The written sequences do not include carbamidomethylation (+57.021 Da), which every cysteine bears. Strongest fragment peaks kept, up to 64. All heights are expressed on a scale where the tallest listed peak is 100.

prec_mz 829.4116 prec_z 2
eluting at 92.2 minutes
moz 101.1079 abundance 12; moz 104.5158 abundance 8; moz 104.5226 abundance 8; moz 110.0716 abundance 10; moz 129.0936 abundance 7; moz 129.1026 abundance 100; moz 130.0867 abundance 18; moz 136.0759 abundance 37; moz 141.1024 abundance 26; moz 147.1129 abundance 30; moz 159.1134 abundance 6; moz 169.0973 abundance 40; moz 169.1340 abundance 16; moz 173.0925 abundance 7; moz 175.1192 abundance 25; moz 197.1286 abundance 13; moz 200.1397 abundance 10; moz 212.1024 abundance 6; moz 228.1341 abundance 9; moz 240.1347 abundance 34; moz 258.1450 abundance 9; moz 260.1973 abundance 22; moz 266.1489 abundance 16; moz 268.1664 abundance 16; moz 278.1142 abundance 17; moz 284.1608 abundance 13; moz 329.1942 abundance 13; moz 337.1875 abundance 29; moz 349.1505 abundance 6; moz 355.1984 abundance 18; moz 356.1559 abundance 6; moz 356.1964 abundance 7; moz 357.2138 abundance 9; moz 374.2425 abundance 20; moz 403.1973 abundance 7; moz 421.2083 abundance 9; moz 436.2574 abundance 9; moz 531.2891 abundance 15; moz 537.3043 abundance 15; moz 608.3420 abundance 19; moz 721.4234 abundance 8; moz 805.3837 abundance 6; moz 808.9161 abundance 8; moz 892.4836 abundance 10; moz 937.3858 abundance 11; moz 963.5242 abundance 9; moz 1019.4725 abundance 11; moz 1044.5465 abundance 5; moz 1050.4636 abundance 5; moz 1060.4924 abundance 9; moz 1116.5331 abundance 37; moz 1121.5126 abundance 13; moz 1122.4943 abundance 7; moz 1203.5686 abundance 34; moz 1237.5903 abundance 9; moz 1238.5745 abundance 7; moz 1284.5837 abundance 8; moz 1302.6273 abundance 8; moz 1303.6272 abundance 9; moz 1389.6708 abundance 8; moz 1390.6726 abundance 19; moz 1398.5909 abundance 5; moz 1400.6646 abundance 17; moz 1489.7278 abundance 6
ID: KEYGGCAGNIAYNLK
Confidence: fairly confident, 90%
Chemical formula: C72H112N20O23S
Precursor error: +9.4 ppm
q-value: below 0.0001
Source protein: Carbohydrate kinase, PfkB family (L490_4209, A0ABR4RJV4)
Residues: 51-65
Marked peaks:
  101.1079 a1
  129.1026 y1-H2O
  130.0867 y1-NH3
  136.0759 Imm-Y
  147.1129 y1
  240.1347 b2-H2O
  258.1450 b2
  260.1973 y2
  278.1142 internal-YGG
  349.1505 internal-AYN
  357.2138 y3-NH3
  374.2425 y3
  403.1973 b3-H2O
  421.2083 b3
  537.3043 y4
  608.3420 y5
  721.4234 y6
  892.4836 y8
  937.3858 b9
  963.5242 y9
  1050.4636 b10
  1121.5126 b11
  1237.5903 y12
  1284.5837 b12
  1398.5909 b13
  1400.6646 y13

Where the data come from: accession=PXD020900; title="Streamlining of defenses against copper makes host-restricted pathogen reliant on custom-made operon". The specimen is from Bordetella bronchiseptica. Recorded for this sample: material: cells; medium: Stainer-Scholte medium. For digestion, trypsin was used. MS used: Q Exactive.